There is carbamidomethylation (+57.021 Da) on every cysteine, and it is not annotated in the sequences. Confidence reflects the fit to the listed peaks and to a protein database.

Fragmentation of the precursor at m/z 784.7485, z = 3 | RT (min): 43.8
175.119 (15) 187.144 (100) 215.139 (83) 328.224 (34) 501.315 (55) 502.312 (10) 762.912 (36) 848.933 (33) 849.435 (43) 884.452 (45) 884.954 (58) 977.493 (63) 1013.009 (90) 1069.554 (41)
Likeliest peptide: TLLAWAGDNPEREGLIDTPKR
P(correct): 90%
PTMs: none | Chemical formula: C103H166N30O33 | Calculated mass: 2351.2234 Da | Precursor mass error: +0.1 ppm | Share of listed intensity explained: 99% | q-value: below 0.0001 | From protein: GTP cyclohydrolase 1 (folE, Q9AAY3) | Position in protein: 38-58 | Taxon: Caulobacter vibrioides | Order not fixed by the main ion series: T1-L2, G7-D8, N9-D17, T18-K20
Peak labels:
y1: 175.119
y4: 501.315
y13++: 762.912
y15++: 848.933
y16++: 884.452
y17++: 977.493
y18++: 1013.009
y19++: 1069.554
b2: 215.139
b3: 328.224
a2: 187.144
y15++ isotope: 849.435
y16++ isotope: 884.954

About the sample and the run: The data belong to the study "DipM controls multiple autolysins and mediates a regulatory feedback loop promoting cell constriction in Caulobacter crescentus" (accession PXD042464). The sample analysed here came from Caulobacter vibrioides. The sample: strain: NA1000 derivative; material: cells; extract: anti-FLAG co-immunoprecipitation after formaldehyde crosslinking. Protease: trypsin. Run on Q Exactive Plus, fragmented with HCD.